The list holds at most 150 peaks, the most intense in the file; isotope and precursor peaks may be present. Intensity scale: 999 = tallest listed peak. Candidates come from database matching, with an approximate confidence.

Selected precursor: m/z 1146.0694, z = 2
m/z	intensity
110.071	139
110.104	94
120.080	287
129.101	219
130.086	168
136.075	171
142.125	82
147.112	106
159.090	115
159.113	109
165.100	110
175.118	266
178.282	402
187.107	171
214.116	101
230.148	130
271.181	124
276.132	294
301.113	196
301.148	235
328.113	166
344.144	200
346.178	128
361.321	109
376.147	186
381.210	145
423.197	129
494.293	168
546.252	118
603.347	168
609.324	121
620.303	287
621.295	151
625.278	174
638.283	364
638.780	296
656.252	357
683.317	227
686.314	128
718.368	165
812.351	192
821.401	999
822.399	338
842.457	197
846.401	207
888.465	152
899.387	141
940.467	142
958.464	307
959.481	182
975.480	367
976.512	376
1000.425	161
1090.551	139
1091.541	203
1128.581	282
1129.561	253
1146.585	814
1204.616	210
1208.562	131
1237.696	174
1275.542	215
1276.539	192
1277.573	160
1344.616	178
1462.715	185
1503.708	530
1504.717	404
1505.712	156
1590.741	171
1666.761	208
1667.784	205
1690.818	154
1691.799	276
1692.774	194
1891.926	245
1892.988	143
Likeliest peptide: SVNVSLTQ(deam)EELDSGLDELSVR, probability 0.50
Neutral mass: 2290.124 Da
Peak annotations: y1 = 175.118 | y5 = 603.347 | y6 = 718.368 | y8 = 888.465 | y10 = 1090.551 | y14 = 1590.741 | y15 = 1691.799 | y15^2 = 846.401 | y17 = 1891.926 | b2 = 187.107 | b3 = 301.148 | b9 = 959.481 | y9-NH3 = 958.464 | a2 = 159.113

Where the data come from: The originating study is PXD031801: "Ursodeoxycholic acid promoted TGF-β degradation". This sample is of Mus musculus origin. Enzyme used for proteolysis: trypsin. Instrument: Orbitrap Fusion Lumos (fragmentation by HCD).